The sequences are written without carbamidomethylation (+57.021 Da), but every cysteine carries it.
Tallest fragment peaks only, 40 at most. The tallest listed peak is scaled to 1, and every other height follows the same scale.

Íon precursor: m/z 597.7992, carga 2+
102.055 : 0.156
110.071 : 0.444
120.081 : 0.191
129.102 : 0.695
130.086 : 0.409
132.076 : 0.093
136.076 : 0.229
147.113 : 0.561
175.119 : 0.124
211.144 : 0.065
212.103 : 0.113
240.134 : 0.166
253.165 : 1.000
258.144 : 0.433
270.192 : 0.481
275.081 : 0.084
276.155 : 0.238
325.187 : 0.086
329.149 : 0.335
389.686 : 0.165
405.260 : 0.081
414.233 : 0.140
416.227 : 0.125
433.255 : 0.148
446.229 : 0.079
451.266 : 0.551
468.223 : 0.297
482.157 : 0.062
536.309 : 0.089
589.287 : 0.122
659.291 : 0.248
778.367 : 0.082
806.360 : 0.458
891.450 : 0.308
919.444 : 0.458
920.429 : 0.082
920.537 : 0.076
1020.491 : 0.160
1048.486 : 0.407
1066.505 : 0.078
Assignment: NCLRDFIEK
Confidence in the match: 0.99
PTMs: only the fixed ones; Monoisotopic mass: 1193.5863 Da; Cleavages seen: 5 of 8; Measured neutral mass: 1193.584 Da
Explained peaks: 129.102 y(1)-H2O | 147.113 y(1) | 806.360 b(6) | 919.444 b(7) | 258.144 y(2)-H2O | 130.086 y(1)-NH3 | 1048.486 b(8) | 891.450 a(7) | 659.291 b(5) | 276.155 y(2) | 120.081 imm. F | 1020.491 a(8) | 102.055 imm. E | 589.287 prec-NH3++ | 536.309 y(4) | 275.081 b(2) | 778.367 a(6)

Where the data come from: Cleaved with trypsin. The instrument used was Q Exactive HF-X.